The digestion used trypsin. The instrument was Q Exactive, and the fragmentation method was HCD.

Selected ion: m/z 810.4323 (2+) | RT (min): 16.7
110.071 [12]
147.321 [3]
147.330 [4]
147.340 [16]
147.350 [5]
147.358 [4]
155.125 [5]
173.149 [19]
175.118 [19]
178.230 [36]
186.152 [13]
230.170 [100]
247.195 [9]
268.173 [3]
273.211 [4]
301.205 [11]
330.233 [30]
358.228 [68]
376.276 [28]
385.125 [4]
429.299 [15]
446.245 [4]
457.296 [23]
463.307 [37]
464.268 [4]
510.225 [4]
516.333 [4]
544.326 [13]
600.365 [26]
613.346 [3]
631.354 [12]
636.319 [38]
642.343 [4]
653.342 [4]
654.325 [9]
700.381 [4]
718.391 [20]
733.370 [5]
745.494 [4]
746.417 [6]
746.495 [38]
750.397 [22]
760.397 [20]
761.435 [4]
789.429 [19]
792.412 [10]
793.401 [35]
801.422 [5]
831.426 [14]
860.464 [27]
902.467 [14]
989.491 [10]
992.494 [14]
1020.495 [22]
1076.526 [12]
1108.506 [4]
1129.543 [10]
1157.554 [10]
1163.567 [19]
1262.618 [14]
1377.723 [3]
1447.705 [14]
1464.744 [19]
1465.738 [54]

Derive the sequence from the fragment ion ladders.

The uncharged mass of the precursor at m/z 810.4323 (2+) is 1618.850 Da.

y series, read from the C-terminus, beginning at water plus a proton (19.018):
y1 376.276: +357.258 = K(+229.16)
y2 463.307: +87.031 = S
y3 600.365: +137.058 = H
y4 760.397: +160.032 = C(+57.02)
y5 831.426: +71.029 = A
y6 902.467: +71.041 = A
y7 989.491: +87.024 = S
y8 1076.526: +87.035 = S
y9 1163.567: +87.041 = S
y10 1262.618: +99.051 = V
Delta (MH+ - last y): 357.24 = Q with the terminal +229.16

Stepping through the b ions from the N-terminus, beginning from a proton (1.007):
b1 358.228: +357.221 = Q with the terminal +229.16
b2 457.296: +99.068 = V
b3 544.326: +87.030 = S
b4 631.354: +87.028 = S
b5 718.391: +87.037 = S
b6 789.429: +71.038 = A
b7 860.464: +71.035 = A
b8 1020.495: +160.031 = C(+57.02)
b9 1157.554: +137.059 = H
Beyond the last b ion, up to the whole peptide (MH+, less water): 444.29 = perhaps K(+229.16) + S (order unknown)

Record: peptide [TMT6plex]-QVSSSAAC[Carbamidomethyl]HSK[TMT6plex], matched; mass 1618.850 Da, calculated.

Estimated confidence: confident, 99%
Ions assigned: {"cleaved tag": 230.170, "b1": 358.228, "y2": 463.307, "a1": 330.233, "y1": 376.276, "b7": 860.464, "y3": 600.365, "b2": 457.296, "b8": 1020.495, "y4": 760.397, "b5": 718.391, "y9": 1163.567, "b6": 789.429, "a2": 429.299, "y6": 902.467, "a8": 992.494, "y10": 1262.618, "y5": 831.426, "b3": 544.326, "b4": 631.354, "y8": 1076.526, "immonium H": 110.071, "y7": 989.491, "b9": 1157.554, "precursor-H2O++": 801.422, "a6": 761.435, "a3": 516.333, "b5-H2O": 700.381, "internal C[Carbamidomethyl]HS": 385.125, "b4-H2O": 613.346}